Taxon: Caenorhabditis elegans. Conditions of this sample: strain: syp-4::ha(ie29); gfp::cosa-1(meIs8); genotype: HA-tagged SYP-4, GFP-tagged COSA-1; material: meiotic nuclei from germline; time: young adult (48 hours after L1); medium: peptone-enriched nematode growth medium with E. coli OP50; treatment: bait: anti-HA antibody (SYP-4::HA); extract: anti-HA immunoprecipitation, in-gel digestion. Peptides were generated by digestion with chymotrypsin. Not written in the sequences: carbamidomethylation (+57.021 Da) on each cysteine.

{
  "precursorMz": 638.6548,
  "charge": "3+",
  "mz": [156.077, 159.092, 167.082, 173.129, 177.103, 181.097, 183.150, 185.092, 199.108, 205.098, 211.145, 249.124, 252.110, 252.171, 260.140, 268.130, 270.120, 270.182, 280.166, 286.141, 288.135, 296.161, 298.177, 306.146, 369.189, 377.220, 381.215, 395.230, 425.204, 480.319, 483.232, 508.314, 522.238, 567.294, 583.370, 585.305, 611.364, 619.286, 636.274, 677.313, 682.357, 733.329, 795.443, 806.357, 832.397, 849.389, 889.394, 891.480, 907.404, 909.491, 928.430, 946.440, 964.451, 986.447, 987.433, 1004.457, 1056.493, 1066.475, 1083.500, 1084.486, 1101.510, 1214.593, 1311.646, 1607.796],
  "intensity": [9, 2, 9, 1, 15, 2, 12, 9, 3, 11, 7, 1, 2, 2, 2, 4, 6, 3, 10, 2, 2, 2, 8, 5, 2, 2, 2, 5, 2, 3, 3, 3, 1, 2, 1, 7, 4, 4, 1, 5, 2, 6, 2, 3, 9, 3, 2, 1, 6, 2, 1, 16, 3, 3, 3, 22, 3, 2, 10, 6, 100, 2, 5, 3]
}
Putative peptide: GFTPSLPIPPTEGHNVNH
Reliability: 0.99
Modified residues: none | Formula: C86H128N24O26 | Theoretical neutral mass: 1912.9432 Da | Explained intensity: 81% | Bonds covered: 13 of 17 | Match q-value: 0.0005 | Taxon: Caenorhabditis elegans | Residues whose order the peaks leave open: G1-F2, P4-L6, G13-H14
Peak identities: 156.077 -> y1; 167.082 -> int(PS-H2O); 177.103 -> a2; 181.097 -> int(TP-H2O); 183.150 -> int(LP-CO); 185.092 -> int(PS); 199.108 -> int(TP); 205.098 -> b2; 211.145 -> int(LP); 249.124 -> int(FT); 252.110 -> y2-H2O; 268.130 -> int(TPS-H2O); 270.120 -> y2; 280.166 -> int(PSL-H2O); 286.141 -> int(TPS); 288.135 -> b3-H2O; 296.161 -> int(PPT); 298.177 -> int(PSL); 306.146 -> b3; 369.189 -> y3; 395.230 -> int(PSLP); 425.204 -> int(PPTE); 483.232 -> y4; 508.314 -> int(PSLPI); 585.305 -> b6-H2O; 619.286 -> int(PPTEGH); 636.274 -> int(PTEGHN); 677.313 -> y6; 682.357 -> b7-H2O; 795.443 -> b8-H2O; 806.357 -> y7; 889.394 -> y8-H2O; 907.404 -> y8; 986.447 -> y9-H2O; 987.433 -> y9-NH3; 1004.457 -> y9; 1083.500 -> y10-H2O; 1084.486 -> y10-NH3; 1101.510 -> y10; 1214.593 -> y11; 1311.646 -> y12